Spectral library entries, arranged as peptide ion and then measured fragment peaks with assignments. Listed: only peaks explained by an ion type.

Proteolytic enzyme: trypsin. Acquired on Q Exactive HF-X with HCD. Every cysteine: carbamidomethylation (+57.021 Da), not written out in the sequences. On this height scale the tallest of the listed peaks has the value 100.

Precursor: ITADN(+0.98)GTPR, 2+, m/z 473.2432
832.393: 62% "y8"; 814.378: 7% "y8-H2O"; 731.344: 100% "y7"; 660.302: 28% "y6"; 545.278: 28% "y5"; 430.249: 28% "y4"; 272.175: 16% "y2"; 268.168: 9% "b3-H2O"; 255.148: 8% "y2-NH3"; 215.143: 35% "b2"
197.131: 27% "b2-H2O"; 187.147: 67% "a2"; 175.121: 9% "y1"; 173.095: 7% "internal TA"; 145.099: 12% "internal TA-CO"
Posterior probability: 99%

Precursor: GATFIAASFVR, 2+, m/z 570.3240
1011.572: 3% "y9"; 910.526: 18% "y8"; 763.458: 56% "y7"; 650.371: 100% "y6"; 579.333: 34% "y5"; 561.318: 4% "parent-H2O++"; 508.295: 12% "y4"; 497.286: 4% "y9-H2O++"; 472.262: 6% "b5-H2O"; 421.264: 4% "y3"
377.189: 9% "b4"; 359.177: 20% "b4-H2O"; 349.193: 6% "a4"; 274.192: 4% "y2"; 230.117: 24% "b3"; 212.106: 18% "b3-H2O"; 175.122: 18% "y1"; 129.068: 5% "b2"; 120.083: 58% "imm. F"; 101.073: 7% "a2"
Posterior probability: 99%

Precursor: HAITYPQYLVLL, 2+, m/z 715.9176
1186.641: 21% "b10"; 1168.630: 2% "b10-H2O"; 1158.640: 2% "a10"; 1087.571: 32% "b9"; 1069.556: 3% "b9-H2O"; 1059.575: 3% "a9"; 974.486: 56% "b8"; 956.475: 3% "b8-H2O"; 946.489: 2% "a8"; 811.422: 78% "b7"
793.413: 2% "b7-H2O"; 683.366: 3% "b6"; 586.307: 31% "b5"; 568.298: 12% "b5-H2O"; 558.309: 4% "a5"; 544.292: 21% "b9++"; 502.275: 4% "internal PQYL"; 487.747: 95% "b8++"; 479.235: 3% "b8-NH3++"; 423.241: 3% "b4"
406.214: 40% "b7++"; 405.230: 4% "b4-H2O"; 389.189: 8% "internal YPQ"; 376.229: 3% "internal YLV"; 344.259: 2% "y3"; 322.194: 5% "b3"; 304.182: 3% "b3-H2O"; 277.159: 7% "internal YL"; 249.163: 5% "internal YL-CO"; 245.189: 42% "y2"
227.179: 10% "y2-H2O"; 226.122: 14% "internal PQ"; 215.142: 2% "internal IT"; 213.163: 16% "internal LV"; 209.106: 8% "b2"; 185.168: 14% "internal LV-CO"; 136.078: 100% "imm. Y"; 132.104: 3% "y1"; 110.073: 5% "imm. H"
Posterior probability: 99%